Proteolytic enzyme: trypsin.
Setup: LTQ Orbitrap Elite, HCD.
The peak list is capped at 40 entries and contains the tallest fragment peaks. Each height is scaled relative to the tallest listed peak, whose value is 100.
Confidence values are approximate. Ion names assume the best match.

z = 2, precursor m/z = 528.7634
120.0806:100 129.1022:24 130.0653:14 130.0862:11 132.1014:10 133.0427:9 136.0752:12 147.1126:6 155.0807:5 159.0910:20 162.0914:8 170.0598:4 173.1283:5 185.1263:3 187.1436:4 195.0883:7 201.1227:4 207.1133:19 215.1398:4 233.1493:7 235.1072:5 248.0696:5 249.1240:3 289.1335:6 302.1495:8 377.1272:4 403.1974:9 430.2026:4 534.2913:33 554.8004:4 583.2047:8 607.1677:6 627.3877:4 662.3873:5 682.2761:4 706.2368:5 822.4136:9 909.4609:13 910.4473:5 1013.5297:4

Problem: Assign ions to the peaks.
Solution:
Imm-F	120.08
y1	132.10
Imm-C(cam)	133.04
internal PG	155.08
a2	207.11
y2-H2O	215.14
y2	233.15
b2	235.11
internal SC(+57.02)	248.07
internal FT	249.12
internal C(+57.02)K	289.13
internal PGF	302.15
b3-H2O	377.13
y7-NH3++	403.20
y5	534.29
y6	662.39
y7	822.41

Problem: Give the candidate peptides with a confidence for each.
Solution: FSC(+57.02)KPGFTI
Est. probability: 0.99

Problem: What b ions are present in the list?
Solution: b2.

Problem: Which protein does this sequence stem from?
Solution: Complement factor H (CFH, P08603), residues 595 to 603.

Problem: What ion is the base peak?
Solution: The peak at m/z 120.0806 is Imm-F: the immonium ion of phenylalanine.